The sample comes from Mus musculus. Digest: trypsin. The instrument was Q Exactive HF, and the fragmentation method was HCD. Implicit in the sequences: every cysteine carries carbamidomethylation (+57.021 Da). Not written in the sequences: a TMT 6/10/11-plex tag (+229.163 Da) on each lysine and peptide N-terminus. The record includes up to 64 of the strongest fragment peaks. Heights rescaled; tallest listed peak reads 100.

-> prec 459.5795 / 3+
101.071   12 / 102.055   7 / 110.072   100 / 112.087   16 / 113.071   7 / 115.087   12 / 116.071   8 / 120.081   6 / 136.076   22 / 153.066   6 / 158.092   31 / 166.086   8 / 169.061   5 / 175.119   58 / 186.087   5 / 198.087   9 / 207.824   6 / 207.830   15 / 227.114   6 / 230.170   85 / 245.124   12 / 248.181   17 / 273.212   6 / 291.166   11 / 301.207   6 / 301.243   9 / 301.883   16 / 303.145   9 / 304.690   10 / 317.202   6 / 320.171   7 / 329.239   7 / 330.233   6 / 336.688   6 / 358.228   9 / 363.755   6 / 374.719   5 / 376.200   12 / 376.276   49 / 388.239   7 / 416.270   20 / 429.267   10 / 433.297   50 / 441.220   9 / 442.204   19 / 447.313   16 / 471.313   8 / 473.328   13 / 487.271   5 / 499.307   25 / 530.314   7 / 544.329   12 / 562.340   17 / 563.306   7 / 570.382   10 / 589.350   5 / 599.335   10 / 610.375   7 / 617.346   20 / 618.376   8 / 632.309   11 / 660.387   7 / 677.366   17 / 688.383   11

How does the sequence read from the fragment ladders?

The neutral mass of the precursor (m/z 459.5795, 3+) is 1375.717 Da.

y ladder as read from the C-terminus, with water plus a proton (19.018) as the base:
y1 376.276: +357.258 = K(+229.16)
y2 433.297: +57.021 = G
y3 562.340: +129.043 = E
y4 677.366: +115.026 = D
Step from the last y ion to MH+: 699.36 = a gap (residues unknown)

Here is the b series, read from the N-terminus and starting from a proton (1.007):
b1 329.239: +328.232 = V with the terminal +229.16
b2 416.270: +87.031 = S
b3 563.306: +147.036 = M(+15.99)

Between the cleavages of b 563.306 and y 677.366, by the precursor mass: 137.06 = H

Spectrum assigned to VSM[Oxidation]HDEGK (calc. 1375.717 Da).

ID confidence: 0.99
Ions assigned: 102.055 immonium E; 110.072 immonium H; 230.170 intact tag; 301.243 a1; 329.239 b1; 376.276 y1; 416.270 b2; 433.297 y2; 499.307 b3-CH4SO; 544.329 y3-H2O; 562.340 y3; 563.306 b3; 677.366 y4